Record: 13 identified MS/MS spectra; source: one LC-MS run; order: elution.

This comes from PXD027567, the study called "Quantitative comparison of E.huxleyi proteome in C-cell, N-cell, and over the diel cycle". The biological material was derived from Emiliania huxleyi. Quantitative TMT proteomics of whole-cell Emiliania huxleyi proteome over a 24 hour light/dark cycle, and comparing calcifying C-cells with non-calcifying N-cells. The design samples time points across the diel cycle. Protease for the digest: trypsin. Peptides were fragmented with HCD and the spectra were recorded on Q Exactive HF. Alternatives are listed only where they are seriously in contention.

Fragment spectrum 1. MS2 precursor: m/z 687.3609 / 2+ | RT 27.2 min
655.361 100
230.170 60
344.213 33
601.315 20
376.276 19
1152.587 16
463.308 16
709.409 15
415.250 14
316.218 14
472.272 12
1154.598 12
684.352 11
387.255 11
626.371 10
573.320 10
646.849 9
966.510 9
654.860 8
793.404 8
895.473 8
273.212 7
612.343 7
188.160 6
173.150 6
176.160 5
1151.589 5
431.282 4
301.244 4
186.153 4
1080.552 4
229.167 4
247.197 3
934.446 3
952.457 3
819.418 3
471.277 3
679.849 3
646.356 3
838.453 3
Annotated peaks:
376.28 y1
463.31 y2
626.37 y3
344.21 b1
415.25 b2
472.27 b3
601.32 b4
709.41 y4-CH4SO
838.45 y5-CH4SO
895.47 y6-CH4SO
966.51 y7-CH4SO
684.35 b5-CH4SO
934.45 b7-CH4SO
316.22 a1
387.26 a2
573.32 a4
655.36 prec-CH4SO++
230.17 whole tag
Suggested sequence: [TMT6plex]-NAGEM[Oxidation]YSK[TMT6plex]
Estimated confidence: 99%

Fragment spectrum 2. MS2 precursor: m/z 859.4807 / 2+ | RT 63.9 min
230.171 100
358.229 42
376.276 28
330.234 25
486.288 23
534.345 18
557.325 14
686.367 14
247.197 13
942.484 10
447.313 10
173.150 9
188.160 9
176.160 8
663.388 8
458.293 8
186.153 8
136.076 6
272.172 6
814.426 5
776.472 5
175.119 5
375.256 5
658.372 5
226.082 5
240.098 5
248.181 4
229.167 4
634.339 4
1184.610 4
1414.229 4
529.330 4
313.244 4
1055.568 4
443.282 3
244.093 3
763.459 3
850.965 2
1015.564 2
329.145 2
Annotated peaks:
376.28 y1
447.31 y2
534.35 y3
663.39 y4
776.47 y5
358.23 b1
486.29 b2
557.33 b3
686.37 b4
814.43 b5
942.48 b6
1055.57 b7
1184.61 b8
1015.56 y7-NH3
330.23 a1
458.29 a2
529.33 a3
658.37 a4
850.97 prec-NH3++
329.15 int. QAE
230.17 whole tag
Suggested sequence: [TMT6plex]-QQAEQQLESAK[TMT6plex]
Estimated confidence: 99%

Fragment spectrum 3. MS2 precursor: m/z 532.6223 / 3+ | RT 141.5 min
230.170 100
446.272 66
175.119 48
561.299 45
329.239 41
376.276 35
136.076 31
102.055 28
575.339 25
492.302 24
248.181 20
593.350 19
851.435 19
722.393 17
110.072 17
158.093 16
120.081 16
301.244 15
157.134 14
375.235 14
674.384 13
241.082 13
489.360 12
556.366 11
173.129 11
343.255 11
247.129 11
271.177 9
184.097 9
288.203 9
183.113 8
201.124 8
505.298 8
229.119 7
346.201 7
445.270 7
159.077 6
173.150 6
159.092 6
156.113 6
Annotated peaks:
175.12 y1
288.20 y2
375.24 y3
446.27 y4
561.30 y5
674.38 y6
329.24 b1
492.30 b2
593.35 b3
722.39 b4
851.44 b5
158.09 y1-NH3
271.18 y2-NH3
575.34 b3-H2O
301.24 a1
159.08 int. AS
173.13 int. SL-CO
183.11 int. SL-H2O
201.12 int. SL
229.12 int. LD
102.06 imm. E
136.08 imm. Y
230.17 whole tag
Suggested sequence: [TMT6plex]-VYTEEALDASLR
Estimated confidence: 99%

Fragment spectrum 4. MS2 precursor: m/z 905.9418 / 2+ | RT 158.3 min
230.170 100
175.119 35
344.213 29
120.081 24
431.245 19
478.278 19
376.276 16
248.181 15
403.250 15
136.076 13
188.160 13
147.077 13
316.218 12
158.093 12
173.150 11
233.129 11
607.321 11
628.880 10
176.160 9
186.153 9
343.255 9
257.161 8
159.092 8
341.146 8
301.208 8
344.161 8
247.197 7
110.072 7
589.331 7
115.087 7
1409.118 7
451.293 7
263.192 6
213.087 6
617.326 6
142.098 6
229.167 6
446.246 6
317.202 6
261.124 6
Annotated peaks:
175.12 y1
478.28 y4
607.32 y5
344.21 b1
431.25 b2
617.33 b3
158.09 y1-NH3
257.16 y2-NH3
316.22 a1
403.25 a2
589.33 a3
120.08 imm. F
159.09 imm. W
230.17 whole tag
Suggested sequence: [TMT6plex]-NSWGGTWGEEGFVR
Estimated confidence: 90%

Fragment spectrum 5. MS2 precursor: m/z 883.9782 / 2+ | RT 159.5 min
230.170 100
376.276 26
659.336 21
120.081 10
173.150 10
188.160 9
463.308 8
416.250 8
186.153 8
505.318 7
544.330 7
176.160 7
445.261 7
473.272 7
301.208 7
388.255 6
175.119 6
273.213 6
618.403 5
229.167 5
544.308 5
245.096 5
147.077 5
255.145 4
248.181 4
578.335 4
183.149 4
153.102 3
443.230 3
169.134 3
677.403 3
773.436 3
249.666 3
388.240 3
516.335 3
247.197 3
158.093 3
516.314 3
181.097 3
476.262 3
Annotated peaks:
376.28 y1
505.32 y2
618.40 y3
416.25 b1
473.27 b2
544.31 b3
659.34 b4
388.26 a1
516.31 a3
120.08 imm. F
230.17 whole tag
Suggested sequence: [TMT6plex]-WGADQSFQLEK[TMT6plex]
Estimated confidence: 99%

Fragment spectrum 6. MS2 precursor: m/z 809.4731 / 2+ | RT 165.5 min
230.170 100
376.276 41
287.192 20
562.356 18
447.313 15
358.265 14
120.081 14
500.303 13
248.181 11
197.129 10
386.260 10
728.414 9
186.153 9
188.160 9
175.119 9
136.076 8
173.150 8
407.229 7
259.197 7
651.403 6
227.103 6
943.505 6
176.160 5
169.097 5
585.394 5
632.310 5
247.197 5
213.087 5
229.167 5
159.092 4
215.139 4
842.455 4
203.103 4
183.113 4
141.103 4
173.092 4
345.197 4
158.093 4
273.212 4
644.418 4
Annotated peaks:
376.28 y1
562.36 y2
287.19 b1
386.26 b2
500.30 b3
728.41 b5
842.46 b6
943.51 b7
259.20 a1
358.27 a2
159.09 imm. W
230.17 whole tag
Suggested sequence: [TMT6plex]-GVNLDNTIWK[TMT6plex]
Estimated confidence: 99%

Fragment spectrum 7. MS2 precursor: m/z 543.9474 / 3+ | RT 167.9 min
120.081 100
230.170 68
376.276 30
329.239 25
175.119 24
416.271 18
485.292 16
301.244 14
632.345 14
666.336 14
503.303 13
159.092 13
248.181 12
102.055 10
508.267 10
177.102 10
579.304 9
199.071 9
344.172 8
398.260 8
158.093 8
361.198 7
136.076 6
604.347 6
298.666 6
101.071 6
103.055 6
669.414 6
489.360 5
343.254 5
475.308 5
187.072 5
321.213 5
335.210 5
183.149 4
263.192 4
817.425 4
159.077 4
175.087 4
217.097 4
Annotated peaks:
175.12 y1
361.20 y2
508.27 y3
579.30 y4
666.34 y5
329.24 b1
416.27 b2
503.30 b3
632.35 b4
817.43 b6
158.09 y1-NH3
344.17 y2-NH3
398.26 b2-H2O
485.29 b3-H2O
301.24 a1
475.31 a3
604.35 a4
159.08 int. SA
101.07 imm. Q
102.06 imm. E
120.08 imm. F
159.09 imm. W
230.17 whole tag
Suggested sequence: [TMT6plex]-VSSEQGFSAFWR
Estimated confidence: 99%

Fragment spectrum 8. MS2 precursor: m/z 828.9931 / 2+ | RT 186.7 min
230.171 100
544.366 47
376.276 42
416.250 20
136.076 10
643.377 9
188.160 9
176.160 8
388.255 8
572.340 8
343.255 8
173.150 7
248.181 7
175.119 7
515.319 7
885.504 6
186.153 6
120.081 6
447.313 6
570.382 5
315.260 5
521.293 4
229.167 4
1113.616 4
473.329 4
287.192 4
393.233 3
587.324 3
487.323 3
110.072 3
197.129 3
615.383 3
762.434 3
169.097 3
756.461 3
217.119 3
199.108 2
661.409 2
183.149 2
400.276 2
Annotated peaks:
376.28 y1
447.31 y2
544.37 y3
416.25 b1
515.32 b2
572.34 b3
643.38 b4
756.46 b5
885.50 b6
1113.62 b8
388.26 a1
487.32 a2
615.38 a4
169.10 int. PA
230.17 whole tag
Suggested sequence: [TMT6plex]-WVGALEIDPAK[TMT6plex]
Estimated confidence: 99%

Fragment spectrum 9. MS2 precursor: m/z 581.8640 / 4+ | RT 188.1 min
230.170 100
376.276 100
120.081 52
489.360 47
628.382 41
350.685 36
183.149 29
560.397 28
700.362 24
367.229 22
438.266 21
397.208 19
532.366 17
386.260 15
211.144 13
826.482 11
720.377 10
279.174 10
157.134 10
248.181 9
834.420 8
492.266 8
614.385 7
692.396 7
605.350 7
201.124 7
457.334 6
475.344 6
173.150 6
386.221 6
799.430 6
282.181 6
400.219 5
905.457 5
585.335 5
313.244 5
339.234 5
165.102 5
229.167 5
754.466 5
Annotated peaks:
376.28 y1
489.36 y2
560.40 y3
367.23 b1
438.27 b2
585.34 b3
700.36 b4
350.69 b4++
799.43 b5
400.22 b5++
628.38 b7++
826.48 b11++
339.23 a1
183.15 int. PI-CO
211.14 int. PI
282.18 int. PIA
397.21 int. PIAD
457.33 int. VK[TMT6plex]
120.08 imm. F
230.17 whole tag
Suggested sequence: [TMT6plex]-HAFDVVK[TMT6plex]PIADIALK[TMT6plex]
Estimated confidence: 99%

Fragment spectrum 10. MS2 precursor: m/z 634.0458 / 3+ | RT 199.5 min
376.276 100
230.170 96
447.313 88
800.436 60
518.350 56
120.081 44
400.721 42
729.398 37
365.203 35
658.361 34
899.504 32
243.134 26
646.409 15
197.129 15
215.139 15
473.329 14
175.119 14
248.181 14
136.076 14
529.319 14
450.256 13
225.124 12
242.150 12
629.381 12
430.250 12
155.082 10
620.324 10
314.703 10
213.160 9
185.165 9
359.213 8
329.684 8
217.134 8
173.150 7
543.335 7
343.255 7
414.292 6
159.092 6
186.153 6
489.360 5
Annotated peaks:
376.28 y1
447.31 y2
518.35 y3
646.41 y4
359.21 b1
430.25 b2
529.32 b3
658.36 b4
729.40 b5
800.44 b6
899.50 b7
629.38 y4-NH3
185.17 int. VL-CO
213.16 int. VL
215.14 int. LE-CO
225.12 int. LE-H2O
242.15 int. LQ
243.13 int. LE
230.17 whole tag
Suggested sequence: [TMT6plex]-EAVEAAVLELQAAK[TMT6plex]
Estimated confidence: 99%

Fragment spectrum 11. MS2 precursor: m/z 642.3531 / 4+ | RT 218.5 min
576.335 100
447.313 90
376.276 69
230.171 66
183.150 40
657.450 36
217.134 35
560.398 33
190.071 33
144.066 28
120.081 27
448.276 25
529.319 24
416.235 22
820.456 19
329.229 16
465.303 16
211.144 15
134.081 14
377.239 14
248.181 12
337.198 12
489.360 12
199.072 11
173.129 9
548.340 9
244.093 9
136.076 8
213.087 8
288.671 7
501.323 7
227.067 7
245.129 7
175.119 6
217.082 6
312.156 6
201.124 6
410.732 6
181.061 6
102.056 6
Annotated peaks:
376.28 y1
447.31 y2
560.40 y3
657.45 y4
329.23 y4++
377.24 b1
448.28 b2
576.34 b3
820.46 b5
548.34 a3
173.13 int. SL-CO
183.15 int. PL-CO
199.07 int. ES-H2O
201.12 int. SL
211.14 int. PL
217.08 int. ES
217.13 int. PF-CO
244.09 int. QD
245.13 int. PF
102.06 imm. E
120.08 imm. F
230.17 whole tag
Suggested sequence: [TMT6plex]-FAQPFIESLQDSSETPLAK[TMT6plex]
Estimated confidence: 90%

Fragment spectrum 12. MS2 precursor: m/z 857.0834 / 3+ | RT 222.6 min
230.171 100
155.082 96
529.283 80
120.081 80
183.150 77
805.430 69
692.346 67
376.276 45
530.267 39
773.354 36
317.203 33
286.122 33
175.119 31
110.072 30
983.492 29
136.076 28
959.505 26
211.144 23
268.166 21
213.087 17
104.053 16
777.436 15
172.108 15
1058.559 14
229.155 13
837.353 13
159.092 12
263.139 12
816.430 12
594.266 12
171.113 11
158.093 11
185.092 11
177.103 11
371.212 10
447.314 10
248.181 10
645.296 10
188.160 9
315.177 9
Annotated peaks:
175.12 y1
594.27 y5
837.35 y8
317.20 b1
529.28 b3
692.35 b4
805.43 b5
959.51 b7
158.09 y1-NH3
315.18 y3-CH4SO
530.27 y5-CH4SO
645.30 y6-CH4SO
773.35 y8-CH4SO
983.49 y10-CH4SO
777.44 a5
268.17 int. LPG
286.12 int. PGM
104.05 imm. M
120.08 imm. F
136.08 imm. Y
230.17 whole tag
Suggested sequence: [TMT6plex]-SPDYLPGMLGFDPLGADSQGM[Oxidation]R
Estimated confidence: 90%

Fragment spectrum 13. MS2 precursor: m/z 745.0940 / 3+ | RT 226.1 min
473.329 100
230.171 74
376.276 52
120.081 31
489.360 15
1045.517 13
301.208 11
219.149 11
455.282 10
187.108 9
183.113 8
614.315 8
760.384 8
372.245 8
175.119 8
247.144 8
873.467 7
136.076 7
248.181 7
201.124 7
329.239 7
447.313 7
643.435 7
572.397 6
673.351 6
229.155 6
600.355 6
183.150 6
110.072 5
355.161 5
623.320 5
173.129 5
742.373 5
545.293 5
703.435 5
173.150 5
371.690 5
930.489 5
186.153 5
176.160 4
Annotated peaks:
376.28 y1
473.33 y2
572.40 y3
643.44 y4
545.29 b2
673.35 b3
760.38 b4
873.47 b5
930.49 b6
1045.52 b7
742.37 b4-H2O
173.13 int. SL-CO
183.11 int. SL-H2O
201.12 int. SL
219.15 int. VF-CO
247.14 int. VF
120.08 imm. F
230.17 whole tag
Suggested sequence: [TMT6plex]-WEQSLGDVTVFVAVPK[TMT6plex]
Estimated confidence: 99%